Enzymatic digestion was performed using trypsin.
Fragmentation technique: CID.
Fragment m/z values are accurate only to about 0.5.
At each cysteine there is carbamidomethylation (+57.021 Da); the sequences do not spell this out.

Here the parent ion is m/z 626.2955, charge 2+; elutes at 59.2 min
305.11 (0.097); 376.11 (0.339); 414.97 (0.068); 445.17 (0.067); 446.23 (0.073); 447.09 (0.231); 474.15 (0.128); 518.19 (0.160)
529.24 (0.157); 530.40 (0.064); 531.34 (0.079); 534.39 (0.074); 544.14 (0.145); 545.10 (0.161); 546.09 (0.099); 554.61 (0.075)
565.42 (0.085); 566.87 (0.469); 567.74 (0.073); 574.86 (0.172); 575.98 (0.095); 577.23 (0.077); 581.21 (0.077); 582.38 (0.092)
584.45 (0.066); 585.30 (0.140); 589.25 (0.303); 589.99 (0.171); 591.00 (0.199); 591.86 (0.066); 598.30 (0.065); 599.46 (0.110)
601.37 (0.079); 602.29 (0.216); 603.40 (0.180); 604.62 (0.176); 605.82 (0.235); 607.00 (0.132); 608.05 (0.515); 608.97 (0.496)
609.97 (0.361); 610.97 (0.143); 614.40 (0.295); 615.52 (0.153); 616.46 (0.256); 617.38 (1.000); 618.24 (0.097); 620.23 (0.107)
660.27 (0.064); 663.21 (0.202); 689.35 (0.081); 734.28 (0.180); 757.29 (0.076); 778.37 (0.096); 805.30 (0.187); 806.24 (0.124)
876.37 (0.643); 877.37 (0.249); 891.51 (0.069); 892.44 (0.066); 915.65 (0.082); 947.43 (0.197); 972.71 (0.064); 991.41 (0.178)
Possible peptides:
- FTAEDVAAAAGGAT	85%
Modifications: none
Chemical formula: C53H82N14O21
Monoisotopic mass: 1250.5779 Da
Bond coverage: 5 of 13
Specificity: one end was not made by the enzyme
Order taken from the database: F1-V6, G11-T14
Ion assignments: 617.38 p-H2O²⁺; 876.37 b9; 376.11 y5; 589.25 y8; 877.37 b9 M+1; 447.09 y6; 663.21 b6; 947.43 b10; 805.30 b8; 734.28 b7; 518.19 y7; 806.24 b8 M+1; 305.11 y4